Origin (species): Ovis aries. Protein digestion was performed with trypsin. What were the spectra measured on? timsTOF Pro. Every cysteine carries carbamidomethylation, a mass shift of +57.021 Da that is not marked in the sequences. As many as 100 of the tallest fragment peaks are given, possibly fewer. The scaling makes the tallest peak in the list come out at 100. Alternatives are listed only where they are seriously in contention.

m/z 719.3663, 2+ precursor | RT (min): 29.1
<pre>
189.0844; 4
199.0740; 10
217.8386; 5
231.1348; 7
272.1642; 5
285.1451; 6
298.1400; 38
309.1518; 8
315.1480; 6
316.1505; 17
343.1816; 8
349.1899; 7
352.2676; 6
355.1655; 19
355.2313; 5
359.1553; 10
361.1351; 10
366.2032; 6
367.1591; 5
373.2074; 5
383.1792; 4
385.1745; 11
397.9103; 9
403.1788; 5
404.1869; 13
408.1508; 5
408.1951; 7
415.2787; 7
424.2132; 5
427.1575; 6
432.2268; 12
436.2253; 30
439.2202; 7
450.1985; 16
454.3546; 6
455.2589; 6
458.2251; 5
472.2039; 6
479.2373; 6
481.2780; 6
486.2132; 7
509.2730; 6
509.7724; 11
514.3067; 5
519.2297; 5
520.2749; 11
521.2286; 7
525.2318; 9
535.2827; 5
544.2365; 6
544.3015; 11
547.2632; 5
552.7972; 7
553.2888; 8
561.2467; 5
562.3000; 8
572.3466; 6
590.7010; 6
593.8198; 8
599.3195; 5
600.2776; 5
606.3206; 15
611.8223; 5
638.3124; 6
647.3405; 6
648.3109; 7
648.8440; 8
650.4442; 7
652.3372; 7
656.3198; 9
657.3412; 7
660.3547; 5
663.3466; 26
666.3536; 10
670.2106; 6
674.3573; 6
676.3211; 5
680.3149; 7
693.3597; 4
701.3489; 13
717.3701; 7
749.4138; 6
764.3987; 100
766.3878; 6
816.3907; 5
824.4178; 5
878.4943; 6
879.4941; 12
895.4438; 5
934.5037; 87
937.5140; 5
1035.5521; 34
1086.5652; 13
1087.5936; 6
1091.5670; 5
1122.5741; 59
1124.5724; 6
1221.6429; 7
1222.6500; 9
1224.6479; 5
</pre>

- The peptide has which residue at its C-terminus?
  K, lysine.

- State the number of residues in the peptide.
  15 residues long.

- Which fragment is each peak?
  764.3987: y8
934.5037: y10
1122.5741: y12
298.1400: b3-H2O
1035.5521: y11
436.2253: y4
663.3466: y7
316.1505: b3
606.3206: y6
385.1745: b4-H2O
509.7724: y11-NH3²⁺
199.0740: b2-H2O
656.3198: b7-H2O
1222.6500: y13 isotope
553.2888: y12-NH3²⁺
1221.6429: y13
349.1899: y3
552.7972: y12-H2O²⁺
486.2132: b5-H2O
509.2730: y11-H2O²⁺
403.1788: b4
373.2074: int TGLT
535.2827: y5
561.2467: b6
189.0844: a2

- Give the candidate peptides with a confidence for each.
  DTVSTGLTGAVSMAK
Estimated confidence: 99%
Not ruled out: none